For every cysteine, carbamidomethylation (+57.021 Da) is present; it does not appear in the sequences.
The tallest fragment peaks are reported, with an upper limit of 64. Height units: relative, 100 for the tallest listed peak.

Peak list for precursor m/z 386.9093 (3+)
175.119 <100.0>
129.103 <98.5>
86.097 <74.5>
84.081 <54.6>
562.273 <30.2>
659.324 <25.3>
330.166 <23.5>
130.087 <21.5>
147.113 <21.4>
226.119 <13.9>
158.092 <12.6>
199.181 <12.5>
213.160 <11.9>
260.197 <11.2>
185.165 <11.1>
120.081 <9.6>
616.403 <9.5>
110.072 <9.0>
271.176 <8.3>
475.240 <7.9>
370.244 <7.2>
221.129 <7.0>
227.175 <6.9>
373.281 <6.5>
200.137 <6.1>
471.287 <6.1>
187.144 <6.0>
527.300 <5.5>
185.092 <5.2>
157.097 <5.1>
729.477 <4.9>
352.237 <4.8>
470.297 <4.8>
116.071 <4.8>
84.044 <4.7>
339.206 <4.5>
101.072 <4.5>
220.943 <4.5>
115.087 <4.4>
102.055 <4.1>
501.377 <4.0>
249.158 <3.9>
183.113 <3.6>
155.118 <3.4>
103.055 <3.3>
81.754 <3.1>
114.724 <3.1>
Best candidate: AKETIDKLIK (0.99)
PTMs: none; Molecular formula: C52H95N13O16; Calculated mass: 1157.7020 Da; Error: +3.5 ppm; Precursor neutral mass: 1157.706 Da; Residues whose order the peaks leave open: A1-K2, E3-I5
Marked peaks: 84.044: imm(E-H2O), 84.081: imm(K-NH3), 86.097: imm(L/I), 102.055: imm(E), 129.103: y1-H2O+, 130.087: y1-NH3+, 147.113: y1+, 183.113: b2-NH3+, 187.144: y3++, 200.137: b2+, 260.197: y2+, 330.166: int TID, 373.281: y3+, 470.297: int IDKL, 471.287: y8-H2O++, 501.377: y4+, 616.403: y5+

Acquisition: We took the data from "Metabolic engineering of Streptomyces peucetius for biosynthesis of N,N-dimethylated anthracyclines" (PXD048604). Species of origin: Streptomyces peucetius subsp. caesius. The enzyme used for digestion was trypsin. Instrument and fragmentation method: Q Exactive HF, HCD.